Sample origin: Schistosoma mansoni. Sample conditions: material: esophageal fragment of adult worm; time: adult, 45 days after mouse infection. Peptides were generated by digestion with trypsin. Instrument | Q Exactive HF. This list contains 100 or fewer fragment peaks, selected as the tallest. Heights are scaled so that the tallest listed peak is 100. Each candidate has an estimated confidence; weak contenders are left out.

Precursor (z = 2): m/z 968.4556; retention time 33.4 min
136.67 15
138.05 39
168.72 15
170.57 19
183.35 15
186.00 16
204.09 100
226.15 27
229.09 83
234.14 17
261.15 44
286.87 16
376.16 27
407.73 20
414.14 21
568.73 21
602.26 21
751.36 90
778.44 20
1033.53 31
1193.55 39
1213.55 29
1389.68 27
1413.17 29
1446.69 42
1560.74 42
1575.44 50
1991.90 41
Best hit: NNFNGPVC(cam)GPKPTYENK
How sure: very high
Modifications: carbamidomethylation on C8; Molecular formula: C84H126N24O27S; Error: +1.1 ppm; Cleavages seen: 8 of 16; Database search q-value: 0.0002; Stretches of unproven order: P6-V7, G9-K11, P12-E15, N16-K17
Peak annotations: internal PK at 226.15 | b2 at 229.09 | y2 at 261.15 | b3 at 376.16 | y6 at 751.36 | y9 at 1033.53 | y10 at 1193.55 | y12 at 1389.68 | y13 at 1446.69 | y14 at 1560.74